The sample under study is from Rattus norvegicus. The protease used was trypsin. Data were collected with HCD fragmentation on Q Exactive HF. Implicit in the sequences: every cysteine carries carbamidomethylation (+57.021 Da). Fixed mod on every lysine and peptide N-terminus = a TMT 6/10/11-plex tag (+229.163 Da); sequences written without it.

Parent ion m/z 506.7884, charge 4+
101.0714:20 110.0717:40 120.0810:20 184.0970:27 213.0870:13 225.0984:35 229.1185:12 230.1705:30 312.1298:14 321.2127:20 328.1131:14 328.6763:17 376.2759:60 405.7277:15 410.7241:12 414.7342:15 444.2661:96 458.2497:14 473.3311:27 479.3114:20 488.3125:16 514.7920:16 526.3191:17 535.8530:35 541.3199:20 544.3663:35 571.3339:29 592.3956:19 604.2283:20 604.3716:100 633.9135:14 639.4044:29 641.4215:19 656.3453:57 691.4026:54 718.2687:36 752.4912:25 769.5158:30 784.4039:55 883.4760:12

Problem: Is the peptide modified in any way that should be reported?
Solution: Nope.

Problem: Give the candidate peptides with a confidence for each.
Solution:
1. VDPDQVILSHSPMK: confident

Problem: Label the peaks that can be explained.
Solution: imm. Q = 101.0714, imm. H = 110.0717, int DP = 213.0870, int SH = 225.0984, intact tag = 230.1705, int SHS = 312.1298, int DPD = 328.1131, y(1) = 376.2759, y(5)-H2O 2+ = 405.7277, y(5) 2+ = 414.7342, b(2) = 444.2661, y(6) 2+ = 458.2497, y(7) 2+ = 514.7920, b(3) = 541.3199, y(8) 2+ = 571.3339, y(3) = 604.3716, b(4) = 656.3453, y(4) = 691.4026, b(5) = 784.4039, b(6) = 883.4760

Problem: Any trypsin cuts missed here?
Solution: None.

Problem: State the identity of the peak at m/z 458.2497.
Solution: Ion y(6) 2+ is the peak at m/z 458.2497: the last 6 residues (SHSPMK), charge 2+.

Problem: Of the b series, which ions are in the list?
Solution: b2, b3, b4, b5 and b6.